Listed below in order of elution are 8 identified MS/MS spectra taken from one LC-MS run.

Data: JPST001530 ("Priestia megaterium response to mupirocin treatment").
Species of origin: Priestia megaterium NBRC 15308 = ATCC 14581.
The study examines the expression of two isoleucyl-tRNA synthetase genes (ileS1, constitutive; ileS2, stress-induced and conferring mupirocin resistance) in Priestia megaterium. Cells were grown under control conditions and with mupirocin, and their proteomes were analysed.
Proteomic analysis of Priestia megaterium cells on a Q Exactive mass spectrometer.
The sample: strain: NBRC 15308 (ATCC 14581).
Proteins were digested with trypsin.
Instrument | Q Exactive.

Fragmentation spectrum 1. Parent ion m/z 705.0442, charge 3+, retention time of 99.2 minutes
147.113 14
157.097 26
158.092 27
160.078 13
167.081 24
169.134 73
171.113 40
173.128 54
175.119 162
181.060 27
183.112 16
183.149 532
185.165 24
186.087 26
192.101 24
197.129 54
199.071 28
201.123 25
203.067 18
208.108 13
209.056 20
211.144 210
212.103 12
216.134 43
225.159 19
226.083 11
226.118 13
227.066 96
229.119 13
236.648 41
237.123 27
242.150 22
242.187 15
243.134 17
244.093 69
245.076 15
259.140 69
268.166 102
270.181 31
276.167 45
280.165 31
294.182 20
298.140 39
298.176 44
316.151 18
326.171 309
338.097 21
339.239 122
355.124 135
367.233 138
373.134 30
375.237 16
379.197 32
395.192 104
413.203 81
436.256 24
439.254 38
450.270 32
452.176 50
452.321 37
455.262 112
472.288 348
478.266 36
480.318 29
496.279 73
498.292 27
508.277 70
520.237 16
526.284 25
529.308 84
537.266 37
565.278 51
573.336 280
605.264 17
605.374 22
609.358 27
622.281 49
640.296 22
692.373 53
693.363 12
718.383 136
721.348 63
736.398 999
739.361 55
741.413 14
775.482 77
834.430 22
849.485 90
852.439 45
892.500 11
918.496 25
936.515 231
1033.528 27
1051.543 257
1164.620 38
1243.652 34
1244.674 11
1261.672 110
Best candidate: EDQPIGVLPIDSIYTPVTR
Probability correct: 0.99
Monoisotopic mass: 2112.1103 Da | Precursor error: +0.2 ppm | Bonds covered: 15 of 18 | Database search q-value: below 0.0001 | Taxon: Priestia megaterium | Measured neutral mass: 2112.111 Da
What each peak is: 736.398 y6, 183.149 int(PI-CO), 472.288 y4, 326.171 int(PID), 573.336 y5, 1051.543 y9, 936.515 y8, 211.144 int(PI), 175.119 y1, 367.233 int(PIGV), 718.383 y6-H2O, 355.124 b3-H2O, 455.262 y4-NH3, 1261.672 y11, 268.166 int(PIG), 227.066 b2-H2O, 849.485 y7, 413.203 int(PIDS), 169.134 int(PV-CO), 259.140 y2-NH3, 244.093 int(DQ), 721.348 b7-H2O, 739.361 b7, 173.128 int(SI-CO), 197.129 int(PV), 452.176 b4-H2O, 622.281 b6-H2O, 276.167 y2, 852.439 b8, 298.176 int(TPV), 236.648 y4(2+), 171.113 int(IG), 298.140 int(IDS-H2O), 1164.620 y10, 439.254 int(LPID), 270.181 int(IGV), 280.165 int(TPV-H2O), 373.134 b3, 480.318 int(PIGVL), 158.092 y1-NH3, 1033.528 y9-H2O, 157.097 int(GV), 201.123 int(SI), 918.496 y8-H2O, 526.284 int(PIDSI), 640.296 b6, 834.430 b8-H2O, 316.151 int(IDS), 203.067 int(DS), 183.112 int(SI-H2O), 375.237 y3, 245.076 b2, 229.119 int(ID), 226.118 int(QP)

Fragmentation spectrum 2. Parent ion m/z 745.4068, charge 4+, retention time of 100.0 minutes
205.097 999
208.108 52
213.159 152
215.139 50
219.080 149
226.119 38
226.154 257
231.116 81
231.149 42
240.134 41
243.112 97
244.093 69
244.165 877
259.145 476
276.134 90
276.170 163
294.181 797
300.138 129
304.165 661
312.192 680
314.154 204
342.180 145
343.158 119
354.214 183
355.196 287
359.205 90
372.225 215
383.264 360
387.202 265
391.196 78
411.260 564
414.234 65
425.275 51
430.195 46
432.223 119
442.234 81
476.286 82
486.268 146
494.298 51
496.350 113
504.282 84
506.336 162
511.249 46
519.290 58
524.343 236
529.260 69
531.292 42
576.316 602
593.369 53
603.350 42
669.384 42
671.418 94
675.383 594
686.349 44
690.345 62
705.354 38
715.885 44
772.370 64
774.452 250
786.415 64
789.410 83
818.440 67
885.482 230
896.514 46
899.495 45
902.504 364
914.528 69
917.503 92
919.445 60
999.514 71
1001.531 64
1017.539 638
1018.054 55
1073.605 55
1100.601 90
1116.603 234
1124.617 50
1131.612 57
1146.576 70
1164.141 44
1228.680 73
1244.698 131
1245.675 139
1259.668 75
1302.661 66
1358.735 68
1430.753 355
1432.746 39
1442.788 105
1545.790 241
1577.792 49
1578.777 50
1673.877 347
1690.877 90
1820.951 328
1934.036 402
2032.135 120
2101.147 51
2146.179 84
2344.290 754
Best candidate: FGVMSIPTLVLFKDGEKVDQVVGFQPK
Probability correct: 0.99
Monoisotopic mass: 2977.5987 Da | Precursor error: -0.2 ppm | Bonds covered: 19 of 26 | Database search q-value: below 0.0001 | Taxon: Priestia megaterium | Measured neutral mass: 2977.598 Da
What each peak is: 205.097 b2, 244.165 y2, 294.181 int(IPT-H2O), 2344.290 y21, 312.192 int(IPT), 304.165 b3, 1017.539 y9, 576.316 y5, 675.383 y6, 411.260 int(PTLV), 1934.036 y17, 902.504 y8, 1430.753 y13, 1673.877 y15, 1820.951 y16, 355.196 y3-NH3, 226.154 y2-H2O, 774.452 y7, 1545.790 y14, 524.343 int(PTLVL), 1116.603 y10, 885.482 y8-NH3, 372.225 y3, 354.214 y3-H2O, 276.170 a3, 213.159 int(LV), 219.080 int(MS), 1244.698 y11, 432.223 int(VGFQ), 343.158 int(VDQ), 276.134 int(FQ), 2146.179 y19, 504.282 int(LFKD), 231.116 int(VM), 391.196 int(FKD), 999.514 y9-H2O, 244.093 int(DQ), 414.234 int(GEKV), 519.290 y4, 1073.605 y19(2+), 425.275 int(IPTL), 215.139 int(TL), 430.195 int(KDGE), 1164.141 y21-NH3(2+), 715.885 y13(2+), 226.119 int(QP)

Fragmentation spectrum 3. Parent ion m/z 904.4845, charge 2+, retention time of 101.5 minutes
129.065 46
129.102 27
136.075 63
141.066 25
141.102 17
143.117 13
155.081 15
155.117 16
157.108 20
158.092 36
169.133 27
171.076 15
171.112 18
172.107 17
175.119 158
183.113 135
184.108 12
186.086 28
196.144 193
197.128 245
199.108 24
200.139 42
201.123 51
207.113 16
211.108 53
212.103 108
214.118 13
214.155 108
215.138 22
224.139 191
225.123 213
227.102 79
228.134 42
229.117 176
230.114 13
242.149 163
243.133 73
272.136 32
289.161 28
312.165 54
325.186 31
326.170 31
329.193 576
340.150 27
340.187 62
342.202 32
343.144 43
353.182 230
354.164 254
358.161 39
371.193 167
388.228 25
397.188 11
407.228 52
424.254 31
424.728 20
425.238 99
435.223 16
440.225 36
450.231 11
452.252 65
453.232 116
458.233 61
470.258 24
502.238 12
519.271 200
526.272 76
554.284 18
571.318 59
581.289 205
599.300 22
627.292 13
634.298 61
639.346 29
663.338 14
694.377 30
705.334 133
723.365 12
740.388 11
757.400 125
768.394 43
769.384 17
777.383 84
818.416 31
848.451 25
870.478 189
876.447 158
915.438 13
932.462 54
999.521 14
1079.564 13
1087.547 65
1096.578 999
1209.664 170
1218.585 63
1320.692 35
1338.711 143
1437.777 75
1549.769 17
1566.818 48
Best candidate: QLEVEIPEIWIEPGR
Probability correct: 0.99
Monoisotopic mass: 1806.9516 Da | Precursor error: +1.6 ppm | Bonds covered: 12 of 14 | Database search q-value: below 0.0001 | Measured neutral mass: 1806.954 Da
What each peak is: 1096.578 y9, 329.193 y3, 354.164 b3-NH3, 353.182 b3-H2O, 225.123 b2-NH3, 581.289 b5-H2O, 224.139 b2-H2O, 870.478 y7, 229.117 int(EV), 1209.664 y10, 371.193 b3, 242.149 b2, 175.119 y1, 1338.711 y11, 757.400 y6, 453.232 b4-NH3, 214.155 a2, 227.102 int(PE), 1437.777 y12, 243.133 int(LE), 452.252 b4-H2O, 340.187 int(EIP), 458.233 y4, 571.318 y5, 312.165 y3-NH3, 211.108 int(EV-H2O), 201.123 int(EV-CO), 1566.818 y13, 768.394 int(PEIWIE), 358.161 int(EVE), 440.225 y4-H2O, 158.092 y1-NH3, 1320.692 y11-H2O, 342.202 int(LEV), 694.377 b6-H2O, 639.346 int(PEIWI), 340.150 int(EVE-H2O), 199.108 int(PE-CO), 470.258 b4, 599.300 b5, 215.138 int(LE-CO), 157.108 y1-H2O, 554.284 y5-NH3, 1549.769 y13-NH3, 155.081 int(PG), 999.521 y8, 1079.564 y9-NH3
Apparently also in the isolation window: VAAFHHNVPNMVGQLTQVFSNYNLNIADMVNR (4+), giving 171.112 b2, 289.161 y2, 388.228 y3, 519.271 y4, 634.298 y5, 663.338 b6, 705.334 y6, 777.383 b7, 818.416 y7, 876.447 b8, 932.462 y8, 1087.547 b10, 1218.585 b11

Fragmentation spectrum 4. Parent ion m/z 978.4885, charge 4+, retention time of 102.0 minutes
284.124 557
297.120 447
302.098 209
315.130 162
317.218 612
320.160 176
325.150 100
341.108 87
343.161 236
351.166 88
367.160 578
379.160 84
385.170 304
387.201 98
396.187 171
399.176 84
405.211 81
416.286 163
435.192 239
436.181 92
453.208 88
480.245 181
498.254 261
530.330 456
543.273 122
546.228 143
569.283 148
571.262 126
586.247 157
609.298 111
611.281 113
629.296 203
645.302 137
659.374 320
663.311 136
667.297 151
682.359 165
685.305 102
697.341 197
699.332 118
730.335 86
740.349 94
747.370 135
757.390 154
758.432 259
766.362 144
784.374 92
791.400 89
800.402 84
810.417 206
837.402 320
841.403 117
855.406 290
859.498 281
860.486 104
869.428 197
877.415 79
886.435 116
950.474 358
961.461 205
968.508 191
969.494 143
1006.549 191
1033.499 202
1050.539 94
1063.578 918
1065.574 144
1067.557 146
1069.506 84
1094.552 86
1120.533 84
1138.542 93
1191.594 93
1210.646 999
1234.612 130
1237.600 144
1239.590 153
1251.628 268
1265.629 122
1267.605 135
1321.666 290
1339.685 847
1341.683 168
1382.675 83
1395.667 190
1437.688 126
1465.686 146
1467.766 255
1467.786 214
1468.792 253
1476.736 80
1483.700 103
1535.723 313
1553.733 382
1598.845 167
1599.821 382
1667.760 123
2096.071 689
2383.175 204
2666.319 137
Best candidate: YVGDEGQVLGINHFGASAPGETIMKEFGFTVENVVAK
Probability correct: 0.99
Monoisotopic mass: 3909.9247 Da | Precursor error: +0.0 ppm | Bonds covered: 18 of 36 | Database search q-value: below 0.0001 | Taxon: Priestia megaterium | Measured neutral mass: 3909.925 Da
What each peak is: 1210.646 y11, 1063.578 y10, 1339.685 y12, 2096.071 y19, 317.218 y3, 284.124 int(PGE), 530.330 y5, 297.120 int(EGQ-H2O), 659.374 y6, 385.170 int(PGET), 1321.666 y12-H2O, 859.498 y8, 498.254 int(PGETI), 758.432 y7, 1468.792 y13 M+1, 435.192 b4, 343.161 int(VEN), 1467.786 y13, 302.098 int(GDE), 961.461 b9, 629.296 int(PGETIM), 1006.549 y9, 320.160 b3, 416.286 y4, 315.130 int(EGQ), 2666.319 y25, 325.150 int(VEN-H2O), 387.201 int(KEF-H2O), 1191.594 y23(2+), 791.400 y14-NH3(2+), 399.176 int(NHF), 1382.675 b13, 405.211 int(KEF)

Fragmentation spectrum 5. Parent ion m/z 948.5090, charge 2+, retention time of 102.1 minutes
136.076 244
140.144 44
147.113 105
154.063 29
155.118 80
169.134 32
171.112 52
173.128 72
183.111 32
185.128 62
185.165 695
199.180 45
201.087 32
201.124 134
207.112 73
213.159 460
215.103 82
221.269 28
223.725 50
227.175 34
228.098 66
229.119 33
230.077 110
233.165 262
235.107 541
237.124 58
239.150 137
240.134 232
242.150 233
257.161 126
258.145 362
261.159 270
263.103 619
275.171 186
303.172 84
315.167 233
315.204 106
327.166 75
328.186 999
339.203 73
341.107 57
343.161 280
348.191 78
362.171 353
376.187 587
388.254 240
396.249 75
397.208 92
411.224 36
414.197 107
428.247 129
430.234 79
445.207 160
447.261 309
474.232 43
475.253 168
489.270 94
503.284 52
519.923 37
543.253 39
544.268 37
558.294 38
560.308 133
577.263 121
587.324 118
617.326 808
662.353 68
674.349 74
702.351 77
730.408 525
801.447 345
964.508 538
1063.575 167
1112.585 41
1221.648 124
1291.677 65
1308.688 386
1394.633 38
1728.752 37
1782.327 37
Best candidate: IVDFLSGTVYALGGDIQK
Probability correct: 0.99
Monoisotopic mass: 1895.0040 Da | Precursor error: -0.3 ppm | Bonds covered: 15 of 17 | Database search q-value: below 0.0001 | Taxon: Priestia megaterium | Measured neutral mass: 1895.003 Da
What each peak is: 328.186 b3, 617.326 y6, 185.165 a2, 263.103 int(DF), 376.187 int(DFL), 235.107 int(YA), 964.508 y9, 730.408 y7, 213.159 b2, 1308.688 y13, 258.145 y2-NH3, 362.171 int(VDF), 801.447 y8, 447.261 a4, 343.161 int(LGGD), 261.159 int(FL), 233.165 int(FL-CO), 136.076 imm(Y), 388.254 y3, 242.150 int(IQ), 275.171 y2, 475.253 b4, 1063.575 y10, 201.124 int(LS), 560.308 y5, 257.161 y2-H2O, 1221.648 y12, 230.077 int(GGD), 414.197 int(GDIQ), 147.113 y1, 215.103 int(VD), 348.191 int(FLS), 207.112 int(YA-CO), 173.128 int(LS-CO), 185.128 int(AL), 503.284 y4, 171.112 int(LG), 229.119 int(DI), 183.111 int(LS-H2O)

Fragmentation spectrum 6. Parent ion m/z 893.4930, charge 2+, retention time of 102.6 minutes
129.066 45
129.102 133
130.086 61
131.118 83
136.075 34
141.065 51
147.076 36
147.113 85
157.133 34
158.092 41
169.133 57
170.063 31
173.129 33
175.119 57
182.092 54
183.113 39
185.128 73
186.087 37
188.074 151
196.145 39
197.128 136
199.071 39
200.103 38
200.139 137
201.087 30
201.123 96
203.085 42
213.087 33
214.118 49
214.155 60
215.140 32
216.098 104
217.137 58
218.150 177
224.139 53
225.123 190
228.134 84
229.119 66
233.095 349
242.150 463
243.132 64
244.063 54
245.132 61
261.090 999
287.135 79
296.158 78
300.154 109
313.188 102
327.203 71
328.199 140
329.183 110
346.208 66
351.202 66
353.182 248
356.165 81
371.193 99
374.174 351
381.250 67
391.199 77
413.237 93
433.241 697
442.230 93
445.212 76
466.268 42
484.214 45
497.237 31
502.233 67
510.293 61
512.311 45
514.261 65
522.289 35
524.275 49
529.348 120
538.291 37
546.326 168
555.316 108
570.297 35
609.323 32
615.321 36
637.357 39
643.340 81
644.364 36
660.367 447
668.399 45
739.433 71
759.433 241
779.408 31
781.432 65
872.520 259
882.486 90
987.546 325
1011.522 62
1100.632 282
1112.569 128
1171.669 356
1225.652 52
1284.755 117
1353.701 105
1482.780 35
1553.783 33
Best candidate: MELQLALDLVNISQAK
Probability correct: 0.99
Monoisotopic mass: 1784.9706 Da | Precursor error: +0.5 ppm | Bonds covered: 14 of 15 | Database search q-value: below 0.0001 | Taxon: Priestia megaterium | Measured neutral mass: 1784.971 Da
What each peak is: 261.090 b2, 433.241 y4, 242.150 int(LQ), 660.367 y6, 1171.669 y11, 374.174 b3, 233.095 a2, 987.546 y9, 1100.632 y10, 872.520 y8, 353.182 int(ELQ-H2O), 759.433 y7, 225.123 int(EL-H2O), 218.150 y2, 546.326 y5, 328.199 y3-H2O, 200.139 y2-H2O, 129.102 y1-H2O, 1284.755 y12, 329.183 y3-NH3, 300.154 int(ALD), 216.098 int(SQ), 313.188 int(QLA), 371.193 int(ELQ), 201.123 y2-NH3, 442.230 int(DLVN), 413.237 int(LALD), 147.113 y1, 228.134 int(NI), 643.340 y6-NH3, 356.165 b3-H2O, 287.135 int(SQA), 185.128 int(LA), 327.203 int(LVN), 502.233 b4, 346.208 y3, 229.119 int(LD), 781.432 b7-H2O, 243.132 int(EL), 130.086 y1-NH3, 214.155 int(LQ-CO), 214.118 int(VN), 200.103 int(QA), 615.321 b5, 157.133 int(LA-CO), 215.140 int(EL-CO)

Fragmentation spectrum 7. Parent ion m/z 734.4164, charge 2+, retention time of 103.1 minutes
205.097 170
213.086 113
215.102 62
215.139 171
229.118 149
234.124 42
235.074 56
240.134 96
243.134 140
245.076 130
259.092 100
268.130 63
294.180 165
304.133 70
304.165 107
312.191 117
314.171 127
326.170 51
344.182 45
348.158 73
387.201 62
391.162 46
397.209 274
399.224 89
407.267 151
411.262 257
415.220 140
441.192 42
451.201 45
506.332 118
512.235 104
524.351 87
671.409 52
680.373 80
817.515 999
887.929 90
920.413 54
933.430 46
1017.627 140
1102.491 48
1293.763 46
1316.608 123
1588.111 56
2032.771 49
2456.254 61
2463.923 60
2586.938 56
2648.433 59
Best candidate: FGVM(ox)SIPTLVLFK
Probability correct: 0.99
Monoisotopic mass: 1466.8207 Da | Precursor error: -1.7 ppm | Bonds covered: 7 of 12 | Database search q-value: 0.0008 | Taxon: Priestia megaterium | Measured neutral mass: 1466.818 Da
What each peak is: 817.515 y7, 411.262 int(PTLV), 205.097 b2, 294.180 y2, 407.267 y3, 1017.627 y9, 506.332 y4, 312.191 int(IPT), 304.165 b3, 399.224 int(SIPT), 348.158 int(M(ox)SI), 304.133 int(GVM(ox)), 387.201 b4-CH4SO, 671.409 int(PTLVLF), 391.162 int(GVM(ox)S), 451.201 b4

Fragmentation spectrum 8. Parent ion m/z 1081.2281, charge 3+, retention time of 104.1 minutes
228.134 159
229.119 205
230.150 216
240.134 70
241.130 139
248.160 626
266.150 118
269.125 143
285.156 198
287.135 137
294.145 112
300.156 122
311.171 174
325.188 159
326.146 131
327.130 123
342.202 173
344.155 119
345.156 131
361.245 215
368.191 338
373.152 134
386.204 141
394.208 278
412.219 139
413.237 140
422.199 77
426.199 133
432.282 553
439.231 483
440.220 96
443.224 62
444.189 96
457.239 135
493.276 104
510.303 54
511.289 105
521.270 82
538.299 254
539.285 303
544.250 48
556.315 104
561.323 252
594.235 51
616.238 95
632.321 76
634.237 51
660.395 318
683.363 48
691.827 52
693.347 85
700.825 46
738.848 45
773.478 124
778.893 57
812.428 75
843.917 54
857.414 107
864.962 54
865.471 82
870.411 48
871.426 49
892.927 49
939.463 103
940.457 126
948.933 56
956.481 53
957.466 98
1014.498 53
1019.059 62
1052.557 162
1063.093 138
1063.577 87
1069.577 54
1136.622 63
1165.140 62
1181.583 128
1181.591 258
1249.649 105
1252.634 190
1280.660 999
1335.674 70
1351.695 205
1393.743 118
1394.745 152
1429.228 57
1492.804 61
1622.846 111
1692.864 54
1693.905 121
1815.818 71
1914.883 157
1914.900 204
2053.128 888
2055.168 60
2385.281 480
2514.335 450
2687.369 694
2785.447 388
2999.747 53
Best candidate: GLNTAVGDEGGFAPNLGSNREALEVIVEAITK
Probability correct: 0.90
Monoisotopic mass: 3240.6626 Da | Precursor error: -0.1 ppm | Bonds covered: 13 of 31 | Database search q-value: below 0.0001 | Taxon: Priestia megaterium | Measured neutral mass: 3240.662 Da
What each peak is: 2053.128 y19, 248.160 y2, 432.282 y4, 439.231 b5-H2O, 2385.281 y23, 2514.335 y24, 2785.447 y27, 368.191 b4-H2O, 660.395 y6, 539.285 b6-NH3, 538.299 b6-H2O, 561.323 y5, 230.150 y2-H2O, 361.245 y3, 229.119 int(EV), 285.156 b3, 342.202 int(LEV), 228.134 int(LN), 325.188 int(PNL), 269.125 int(NTA-H2O), 386.204 b4, 413.237 int(ALEV), 287.135 int(NTA), 457.239 b5, 773.478 y7, 300.156 int(VEA), 556.315 b6, 440.220 b5-NH3